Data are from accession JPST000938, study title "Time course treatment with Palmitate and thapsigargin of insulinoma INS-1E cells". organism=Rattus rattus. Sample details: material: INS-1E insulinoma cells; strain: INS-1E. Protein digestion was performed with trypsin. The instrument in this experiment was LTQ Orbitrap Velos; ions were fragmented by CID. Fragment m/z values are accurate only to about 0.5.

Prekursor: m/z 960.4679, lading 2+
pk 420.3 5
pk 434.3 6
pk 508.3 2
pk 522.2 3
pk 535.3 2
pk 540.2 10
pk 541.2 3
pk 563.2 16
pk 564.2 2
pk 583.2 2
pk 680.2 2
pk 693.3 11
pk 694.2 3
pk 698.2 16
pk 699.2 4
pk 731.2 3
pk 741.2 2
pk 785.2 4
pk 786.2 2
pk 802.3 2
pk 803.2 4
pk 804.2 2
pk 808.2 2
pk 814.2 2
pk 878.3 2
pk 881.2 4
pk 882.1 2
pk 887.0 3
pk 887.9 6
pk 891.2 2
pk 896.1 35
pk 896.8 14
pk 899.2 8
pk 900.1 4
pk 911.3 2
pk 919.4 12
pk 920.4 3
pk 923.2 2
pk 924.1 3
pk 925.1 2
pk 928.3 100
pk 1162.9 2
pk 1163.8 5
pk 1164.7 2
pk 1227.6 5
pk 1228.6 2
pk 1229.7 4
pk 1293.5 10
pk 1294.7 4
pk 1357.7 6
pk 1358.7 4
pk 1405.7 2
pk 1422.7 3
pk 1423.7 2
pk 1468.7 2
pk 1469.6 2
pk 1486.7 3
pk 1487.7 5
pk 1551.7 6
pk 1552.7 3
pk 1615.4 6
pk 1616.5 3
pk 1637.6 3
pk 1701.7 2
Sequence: (+304.21)-EEPAM(+15.99)SM(+15.99)DANGK(+304.21) (probable, 90%)
Mods: an iTRAQ 8-plex tag on the N-terminus, oxidation on M5, oxidation on M7 and an iTRAQ 8-plex tag on K12; Molecular formula: C64[13C]14H130N20[15N]2O29S2; Bond coverage: 6 of 11; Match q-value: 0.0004; Protein match: Coatomer subunit beta' (Copb2, O35142); Protein positions: 302-313; Observed mass: 1918.921 Da; Residues the ladder does not order: P3-A4, S6-D8, A9-N10, G11-K12
Peak annotations: y2 508.3 | a2 535.3 | b2 563.2 | b2 M+1 564.2 | y4 693.3 | y4 M+1 694.2 | b4 731.2 | b5 878.3 | b8 1227.6 | b8 M+1 1228.6 | y10 1357.7 | y10 M+1 1358.7 | y11-H2O 1468.7 | y11 1486.7